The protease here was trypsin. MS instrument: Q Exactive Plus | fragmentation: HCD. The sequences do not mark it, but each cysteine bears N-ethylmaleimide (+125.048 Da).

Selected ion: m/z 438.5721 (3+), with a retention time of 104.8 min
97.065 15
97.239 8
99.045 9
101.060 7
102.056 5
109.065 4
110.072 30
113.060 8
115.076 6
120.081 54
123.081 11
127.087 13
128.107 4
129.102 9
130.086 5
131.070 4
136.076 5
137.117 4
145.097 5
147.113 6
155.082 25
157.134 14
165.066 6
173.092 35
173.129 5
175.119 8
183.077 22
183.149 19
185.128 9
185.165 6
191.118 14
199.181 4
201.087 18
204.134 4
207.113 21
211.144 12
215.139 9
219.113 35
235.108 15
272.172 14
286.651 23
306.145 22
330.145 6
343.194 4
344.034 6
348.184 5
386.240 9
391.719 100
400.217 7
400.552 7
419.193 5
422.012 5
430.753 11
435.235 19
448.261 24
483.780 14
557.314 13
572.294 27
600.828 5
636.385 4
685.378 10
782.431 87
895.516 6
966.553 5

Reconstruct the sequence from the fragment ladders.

Given a precursor m/z of 438.5721 and a charge of 3+, the neutral mass equals 1312.694 Da.

We read the y series from the C-terminus, starting from water plus a proton (19.018):
y1 175.119: +156.101 = R
y2 272.172: +97.053 = P
y3 435.235: +163.063 = Y
y4 572.294: +137.059 = H
y5 685.378: +113.084 = L/I
y6 782.431: +97.053 = P
y7 895.516: +113.085 = L/I
y8 966.553: +71.037 = A
The last y ion falls 347.15 short of MH+, which corresponds to a stretch of undetermined residues

b series, N-terminal end first, starting from the mass of a proton (1.007):
b2 201.087: +200.080 = a gap that fits A + E (order open)
b4 419.193: +218.106 = a gap that fits A + F (order open)

Joining the ladders at b 201.087 and y 966.553: 147.07 = F

The steps fix [gap 200.080]FALPLHYPR, where a mass stands for residues that they leave open. L stands for leucine or isoleucine, which have the same mass.

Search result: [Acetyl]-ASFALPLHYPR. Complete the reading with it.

The gap of 200.080 is [Acetyl]-AS, calculated 200.080.
Peptide mass: 1312.693 Da (calculated).

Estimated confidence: probable
What each peak is: 175.119: y1, 272.172: y2, 435.235: y3, 572.294: y4, 286.651: y4^2, 685.378: y5, 343.194: y5^2, 782.431: y6, 391.719: y6^2, 895.516: y7, 448.261: y7^2, 966.553: y8, 483.780: y8^2, 557.314: y9^2, 600.828: y10^2, 201.087: b2, 419.193: b4, 183.077: b2-H2O, 330.145: b3-H2O, 173.092: a2, 157.134: AL-CO internal, 183.149: LP-CO internal, 185.128: AL internal, 191.118: FA-CO internal, 207.113: SF-CO internal, 211.144: LP internal, 219.113: FA internal, 235.108: SF internal, 306.145: SFA internal, 110.072: imm(H), 120.081: imm(F), 136.076: imm(Y)